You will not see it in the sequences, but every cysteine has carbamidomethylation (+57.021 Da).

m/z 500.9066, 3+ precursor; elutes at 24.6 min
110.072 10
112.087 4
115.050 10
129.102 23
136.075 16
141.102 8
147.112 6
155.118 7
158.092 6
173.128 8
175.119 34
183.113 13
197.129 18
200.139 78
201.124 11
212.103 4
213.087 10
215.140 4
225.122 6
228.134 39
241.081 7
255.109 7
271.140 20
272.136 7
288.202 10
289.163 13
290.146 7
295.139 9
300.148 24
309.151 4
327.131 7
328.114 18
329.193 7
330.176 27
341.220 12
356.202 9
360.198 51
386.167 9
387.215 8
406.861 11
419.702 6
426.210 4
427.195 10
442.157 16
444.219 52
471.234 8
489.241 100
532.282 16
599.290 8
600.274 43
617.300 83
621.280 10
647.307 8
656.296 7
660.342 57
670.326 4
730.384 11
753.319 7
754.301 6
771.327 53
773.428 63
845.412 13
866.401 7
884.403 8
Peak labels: 112.087 = imm. R-NH3; 158.092 = y1-NH3; 175.119 = y1; 212.103 = int NP; 213.087 = int PD; 271.140 = b4++; 272.136 = y2-NH3; 289.163 = y2; 300.148 = y5-H2O++; 309.151 = y5++; 327.131 = int NPD; 328.114 = int PDD; 330.176 = b2; 360.198 = y3; 386.167 = b6++; 426.210 = b3-H2O; 427.195 = b3-NH3; 442.157 = int NPDD; 444.219 = b3; 471.234 = y4-H2O; 489.241 = y4; 599.290 = y5-H2O; 600.274 = y5-NH3; 617.300 = y5; 656.296 = b5; 730.384 = y6; 753.319 = b6-H2O; 754.301 = b6-NH3; 771.327 = b6; 845.412 = y7; 866.401 = b7-H2O; 884.403 = b7
Suggested sequence: SK[+114.0429]NPDDLQEANR (99%)
Mods: a diglycine remnant of ubiquitin on K2 | Mass error: +1.0 ppm | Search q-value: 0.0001 | Protein match: ADP-ribosylation factor-binding protein GGA3 (Gga3, Q8BMI3) | Neutral mass: 1499.698 Da

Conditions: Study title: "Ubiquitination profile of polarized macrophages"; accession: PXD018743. The sample was obtained from Mus musculus. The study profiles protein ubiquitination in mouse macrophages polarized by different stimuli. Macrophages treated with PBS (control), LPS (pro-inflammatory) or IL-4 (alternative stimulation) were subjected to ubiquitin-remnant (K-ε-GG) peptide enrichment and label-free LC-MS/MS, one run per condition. Conditions of this sample: material: macrophages; treatment: interleukin-4; extract: K-ε-GG ubiquitin remnant peptide enrichment. The digesting enzyme was trypsin. How were the spectra acquired? On Q Exactive, using HCD.